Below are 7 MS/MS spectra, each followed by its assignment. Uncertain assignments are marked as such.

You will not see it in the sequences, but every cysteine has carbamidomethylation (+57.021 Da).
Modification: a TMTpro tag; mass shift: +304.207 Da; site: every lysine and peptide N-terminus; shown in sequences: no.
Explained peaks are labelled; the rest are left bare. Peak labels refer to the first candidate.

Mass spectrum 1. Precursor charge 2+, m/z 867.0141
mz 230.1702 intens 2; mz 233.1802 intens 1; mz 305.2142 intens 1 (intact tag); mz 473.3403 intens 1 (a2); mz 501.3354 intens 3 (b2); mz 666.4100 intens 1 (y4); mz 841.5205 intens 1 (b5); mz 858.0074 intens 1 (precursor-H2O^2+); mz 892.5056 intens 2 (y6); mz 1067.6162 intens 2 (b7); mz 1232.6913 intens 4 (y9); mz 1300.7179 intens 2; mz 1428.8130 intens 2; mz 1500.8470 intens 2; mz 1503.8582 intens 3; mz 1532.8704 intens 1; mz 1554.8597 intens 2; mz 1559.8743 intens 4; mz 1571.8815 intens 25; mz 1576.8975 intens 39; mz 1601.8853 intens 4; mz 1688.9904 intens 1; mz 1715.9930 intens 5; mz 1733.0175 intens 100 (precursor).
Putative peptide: PVPSRPETGGK
Match probability: 0.75
Next best: none found

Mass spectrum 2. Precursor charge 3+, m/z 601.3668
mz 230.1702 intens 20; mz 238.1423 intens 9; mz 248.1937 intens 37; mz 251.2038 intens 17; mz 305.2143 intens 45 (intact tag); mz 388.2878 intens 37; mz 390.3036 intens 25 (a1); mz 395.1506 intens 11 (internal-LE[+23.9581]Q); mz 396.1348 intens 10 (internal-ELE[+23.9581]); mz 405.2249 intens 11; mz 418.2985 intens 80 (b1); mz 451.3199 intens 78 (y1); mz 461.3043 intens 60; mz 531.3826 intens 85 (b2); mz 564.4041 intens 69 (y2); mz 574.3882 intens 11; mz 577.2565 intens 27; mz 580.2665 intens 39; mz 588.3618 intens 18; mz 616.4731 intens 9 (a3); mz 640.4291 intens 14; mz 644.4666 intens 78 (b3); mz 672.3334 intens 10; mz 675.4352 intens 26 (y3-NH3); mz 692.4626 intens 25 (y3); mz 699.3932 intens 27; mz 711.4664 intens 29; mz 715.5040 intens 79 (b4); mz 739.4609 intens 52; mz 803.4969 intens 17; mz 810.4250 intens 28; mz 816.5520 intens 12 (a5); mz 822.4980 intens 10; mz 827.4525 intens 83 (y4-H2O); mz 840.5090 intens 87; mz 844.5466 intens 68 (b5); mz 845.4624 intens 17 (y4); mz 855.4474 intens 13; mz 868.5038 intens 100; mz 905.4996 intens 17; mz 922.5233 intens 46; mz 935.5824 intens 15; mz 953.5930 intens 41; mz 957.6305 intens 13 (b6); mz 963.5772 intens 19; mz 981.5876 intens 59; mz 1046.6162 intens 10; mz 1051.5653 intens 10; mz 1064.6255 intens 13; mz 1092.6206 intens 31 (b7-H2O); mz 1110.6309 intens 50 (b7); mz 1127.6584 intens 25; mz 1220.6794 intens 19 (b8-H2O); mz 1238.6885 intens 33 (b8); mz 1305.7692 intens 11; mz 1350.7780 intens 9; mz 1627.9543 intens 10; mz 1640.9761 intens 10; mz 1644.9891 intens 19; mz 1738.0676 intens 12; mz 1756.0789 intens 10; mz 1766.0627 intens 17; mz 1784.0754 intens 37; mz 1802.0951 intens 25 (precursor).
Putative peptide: ILLAELEQLK plus an aluminium ion in place of three protons (+23.958 Da), site not determined
Match probability: 0.90
Next best: none found

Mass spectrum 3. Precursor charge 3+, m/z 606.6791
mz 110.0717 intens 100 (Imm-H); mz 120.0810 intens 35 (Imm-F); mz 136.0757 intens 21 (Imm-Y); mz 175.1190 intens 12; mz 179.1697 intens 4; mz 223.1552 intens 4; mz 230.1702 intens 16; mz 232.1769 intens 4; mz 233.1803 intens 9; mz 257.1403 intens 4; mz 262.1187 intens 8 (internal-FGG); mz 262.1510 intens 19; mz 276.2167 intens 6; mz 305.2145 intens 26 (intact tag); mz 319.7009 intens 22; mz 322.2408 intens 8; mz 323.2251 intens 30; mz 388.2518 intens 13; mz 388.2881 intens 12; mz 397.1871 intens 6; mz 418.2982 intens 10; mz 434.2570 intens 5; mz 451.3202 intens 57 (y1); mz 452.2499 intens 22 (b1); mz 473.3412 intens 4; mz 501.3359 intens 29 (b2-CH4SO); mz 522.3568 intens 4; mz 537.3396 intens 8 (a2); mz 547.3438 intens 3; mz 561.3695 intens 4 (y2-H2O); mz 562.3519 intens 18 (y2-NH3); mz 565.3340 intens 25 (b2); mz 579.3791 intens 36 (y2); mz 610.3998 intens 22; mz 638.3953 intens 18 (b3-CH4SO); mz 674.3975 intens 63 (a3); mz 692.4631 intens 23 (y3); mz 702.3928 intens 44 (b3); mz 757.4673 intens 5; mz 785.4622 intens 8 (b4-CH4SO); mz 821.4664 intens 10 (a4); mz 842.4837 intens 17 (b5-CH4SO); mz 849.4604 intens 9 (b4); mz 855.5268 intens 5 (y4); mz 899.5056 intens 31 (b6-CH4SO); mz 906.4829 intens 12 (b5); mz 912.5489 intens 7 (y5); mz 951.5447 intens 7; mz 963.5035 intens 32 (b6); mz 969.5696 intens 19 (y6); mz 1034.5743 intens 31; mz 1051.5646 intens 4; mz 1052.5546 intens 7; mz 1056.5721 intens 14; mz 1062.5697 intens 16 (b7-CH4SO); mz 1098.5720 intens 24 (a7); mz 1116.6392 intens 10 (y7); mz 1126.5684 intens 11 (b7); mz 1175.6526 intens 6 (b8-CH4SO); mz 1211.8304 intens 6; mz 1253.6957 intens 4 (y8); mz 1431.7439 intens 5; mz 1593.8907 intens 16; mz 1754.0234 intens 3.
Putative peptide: M[+15.9949]LHFGGYLQK
Match probability: 0.99
Next best: none found
PTMs: oxidation on M1 | Peptide ends: one end was not made by the enzyme | Stretches of unproven order: none

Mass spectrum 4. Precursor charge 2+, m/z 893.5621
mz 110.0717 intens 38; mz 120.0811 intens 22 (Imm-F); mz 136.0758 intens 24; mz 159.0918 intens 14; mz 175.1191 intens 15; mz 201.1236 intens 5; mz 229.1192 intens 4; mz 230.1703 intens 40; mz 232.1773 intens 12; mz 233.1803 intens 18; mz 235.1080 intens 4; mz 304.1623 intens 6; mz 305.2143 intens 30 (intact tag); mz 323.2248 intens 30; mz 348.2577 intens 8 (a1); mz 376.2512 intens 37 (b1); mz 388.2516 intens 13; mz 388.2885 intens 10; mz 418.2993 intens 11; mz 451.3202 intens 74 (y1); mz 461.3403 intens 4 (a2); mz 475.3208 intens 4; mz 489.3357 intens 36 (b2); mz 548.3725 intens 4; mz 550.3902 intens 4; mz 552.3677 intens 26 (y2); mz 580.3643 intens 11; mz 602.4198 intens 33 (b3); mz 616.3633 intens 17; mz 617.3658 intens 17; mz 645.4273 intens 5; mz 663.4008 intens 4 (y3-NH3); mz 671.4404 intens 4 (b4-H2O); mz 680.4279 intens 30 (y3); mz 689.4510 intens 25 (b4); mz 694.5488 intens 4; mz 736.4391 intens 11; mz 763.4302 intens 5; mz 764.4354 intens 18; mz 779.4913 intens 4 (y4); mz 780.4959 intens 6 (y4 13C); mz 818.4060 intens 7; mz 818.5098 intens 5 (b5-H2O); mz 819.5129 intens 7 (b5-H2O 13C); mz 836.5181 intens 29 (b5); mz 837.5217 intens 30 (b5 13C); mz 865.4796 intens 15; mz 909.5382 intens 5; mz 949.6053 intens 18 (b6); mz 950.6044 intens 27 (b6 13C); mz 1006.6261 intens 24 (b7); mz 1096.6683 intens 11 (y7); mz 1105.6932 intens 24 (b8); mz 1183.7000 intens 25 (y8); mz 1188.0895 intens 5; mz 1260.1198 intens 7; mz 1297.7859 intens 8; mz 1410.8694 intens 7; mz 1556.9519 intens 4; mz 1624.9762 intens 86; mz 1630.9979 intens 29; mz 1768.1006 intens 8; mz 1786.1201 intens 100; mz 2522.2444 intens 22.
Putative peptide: ALLSFLGVQTK isolated at M+1
Match probability: 0.99
Next best: none found
PTMs: only the fixed ones | Stretches of unproven order: none

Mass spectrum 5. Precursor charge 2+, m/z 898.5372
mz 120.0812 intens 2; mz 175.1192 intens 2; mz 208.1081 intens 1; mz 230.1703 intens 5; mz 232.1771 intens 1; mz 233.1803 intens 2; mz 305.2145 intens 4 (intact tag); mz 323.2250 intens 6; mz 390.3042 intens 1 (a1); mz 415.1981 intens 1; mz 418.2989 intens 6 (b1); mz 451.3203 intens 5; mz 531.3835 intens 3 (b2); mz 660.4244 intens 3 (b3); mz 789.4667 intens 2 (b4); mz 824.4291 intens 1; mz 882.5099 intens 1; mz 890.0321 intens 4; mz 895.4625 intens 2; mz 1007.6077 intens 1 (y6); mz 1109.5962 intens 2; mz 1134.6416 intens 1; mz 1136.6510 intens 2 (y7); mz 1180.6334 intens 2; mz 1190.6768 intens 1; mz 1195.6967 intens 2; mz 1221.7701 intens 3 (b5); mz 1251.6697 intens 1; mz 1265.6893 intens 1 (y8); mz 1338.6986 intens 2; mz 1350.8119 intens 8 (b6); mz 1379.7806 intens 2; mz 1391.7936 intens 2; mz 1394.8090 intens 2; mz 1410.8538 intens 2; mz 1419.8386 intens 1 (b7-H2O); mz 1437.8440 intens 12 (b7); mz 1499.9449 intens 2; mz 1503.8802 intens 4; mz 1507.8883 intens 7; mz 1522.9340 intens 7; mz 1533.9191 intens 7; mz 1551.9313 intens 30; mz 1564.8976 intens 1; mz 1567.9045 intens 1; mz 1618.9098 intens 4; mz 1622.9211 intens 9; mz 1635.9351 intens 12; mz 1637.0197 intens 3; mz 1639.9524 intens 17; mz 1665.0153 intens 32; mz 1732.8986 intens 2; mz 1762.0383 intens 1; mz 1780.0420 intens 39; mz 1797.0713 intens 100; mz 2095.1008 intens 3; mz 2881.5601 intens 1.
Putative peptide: LLEEKESLIN
Match probability: 0.90
Next best: none found
PTMs: only the fixed ones | Peptide ends: one end was not made by the enzyme | Stretches of unproven order: L8-N10

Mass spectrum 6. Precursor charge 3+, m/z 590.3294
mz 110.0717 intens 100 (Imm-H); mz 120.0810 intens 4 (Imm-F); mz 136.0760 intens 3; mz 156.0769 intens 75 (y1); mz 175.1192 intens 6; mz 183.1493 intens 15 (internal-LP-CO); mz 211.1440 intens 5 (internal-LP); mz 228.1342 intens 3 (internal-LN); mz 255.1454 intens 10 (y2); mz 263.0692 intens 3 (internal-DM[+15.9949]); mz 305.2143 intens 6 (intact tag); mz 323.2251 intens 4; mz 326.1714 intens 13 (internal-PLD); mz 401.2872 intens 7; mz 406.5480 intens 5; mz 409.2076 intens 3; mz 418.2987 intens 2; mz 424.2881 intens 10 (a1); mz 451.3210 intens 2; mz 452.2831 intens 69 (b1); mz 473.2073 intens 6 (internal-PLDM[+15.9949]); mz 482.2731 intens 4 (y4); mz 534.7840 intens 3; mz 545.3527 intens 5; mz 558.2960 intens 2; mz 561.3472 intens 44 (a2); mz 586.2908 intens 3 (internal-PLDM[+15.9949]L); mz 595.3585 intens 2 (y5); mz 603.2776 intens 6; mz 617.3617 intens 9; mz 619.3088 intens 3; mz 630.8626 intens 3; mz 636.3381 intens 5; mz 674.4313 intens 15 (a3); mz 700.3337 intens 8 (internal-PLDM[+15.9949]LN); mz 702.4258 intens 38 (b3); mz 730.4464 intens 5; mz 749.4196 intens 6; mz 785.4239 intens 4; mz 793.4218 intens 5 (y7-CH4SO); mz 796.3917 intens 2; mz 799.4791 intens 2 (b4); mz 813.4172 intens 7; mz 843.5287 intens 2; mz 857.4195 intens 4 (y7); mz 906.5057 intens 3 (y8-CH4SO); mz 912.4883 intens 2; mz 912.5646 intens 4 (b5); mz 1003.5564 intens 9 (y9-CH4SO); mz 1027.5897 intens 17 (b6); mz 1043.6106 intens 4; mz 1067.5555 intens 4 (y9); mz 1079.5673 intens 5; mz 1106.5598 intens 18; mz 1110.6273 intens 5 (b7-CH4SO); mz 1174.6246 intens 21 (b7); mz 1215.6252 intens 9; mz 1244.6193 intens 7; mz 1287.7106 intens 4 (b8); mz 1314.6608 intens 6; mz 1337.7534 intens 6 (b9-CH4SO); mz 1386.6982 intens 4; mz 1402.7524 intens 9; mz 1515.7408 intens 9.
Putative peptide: FHLPLDM[+15.9949]LNLVH
Match probability: 0.99
Next best: none found
PTMs: oxidation on M7 | Peptide ends: one end was not made by the enzyme | Stretches of unproven order: H2-L3, N9-L10

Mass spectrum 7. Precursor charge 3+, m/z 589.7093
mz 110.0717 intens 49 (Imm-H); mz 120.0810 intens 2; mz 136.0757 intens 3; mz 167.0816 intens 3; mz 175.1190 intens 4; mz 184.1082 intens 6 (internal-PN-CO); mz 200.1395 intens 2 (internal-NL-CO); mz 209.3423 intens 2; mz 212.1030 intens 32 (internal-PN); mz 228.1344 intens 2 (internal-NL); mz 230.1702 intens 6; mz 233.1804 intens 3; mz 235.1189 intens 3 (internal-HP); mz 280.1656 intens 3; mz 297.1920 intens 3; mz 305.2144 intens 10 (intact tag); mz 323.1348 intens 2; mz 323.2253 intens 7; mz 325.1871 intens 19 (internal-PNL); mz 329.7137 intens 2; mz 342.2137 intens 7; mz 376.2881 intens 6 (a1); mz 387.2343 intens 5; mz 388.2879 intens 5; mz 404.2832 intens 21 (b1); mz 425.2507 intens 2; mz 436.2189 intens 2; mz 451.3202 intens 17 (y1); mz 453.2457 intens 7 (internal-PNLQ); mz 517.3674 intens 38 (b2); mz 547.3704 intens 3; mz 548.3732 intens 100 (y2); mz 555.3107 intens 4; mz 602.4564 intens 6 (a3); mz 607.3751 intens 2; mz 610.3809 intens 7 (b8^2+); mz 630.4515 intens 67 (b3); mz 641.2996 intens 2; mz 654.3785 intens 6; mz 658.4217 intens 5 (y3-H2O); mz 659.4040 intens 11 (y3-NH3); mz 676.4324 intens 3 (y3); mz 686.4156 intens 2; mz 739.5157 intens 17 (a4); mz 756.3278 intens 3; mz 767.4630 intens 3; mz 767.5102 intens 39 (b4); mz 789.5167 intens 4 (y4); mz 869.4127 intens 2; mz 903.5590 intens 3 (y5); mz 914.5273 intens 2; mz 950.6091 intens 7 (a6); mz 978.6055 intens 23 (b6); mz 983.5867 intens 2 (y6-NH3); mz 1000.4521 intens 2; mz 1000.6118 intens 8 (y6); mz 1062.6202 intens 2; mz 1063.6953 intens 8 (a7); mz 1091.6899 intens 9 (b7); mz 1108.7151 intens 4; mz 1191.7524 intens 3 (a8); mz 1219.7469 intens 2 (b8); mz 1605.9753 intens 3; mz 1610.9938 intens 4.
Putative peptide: VLLHPNLQPK
Match probability: 0.99
Next best: none found
PTMs: only the fixed ones | Peptide ends: one end was not made by the enzyme | Stretches of unproven order: none

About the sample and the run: Sample organism: Python bivittatus. enzyme=trypsin. Measurements were performed with Q Exactive HF-X as the instrument. Fragment peaks have been charge-reduced to 1+ wherever their charge could be determined.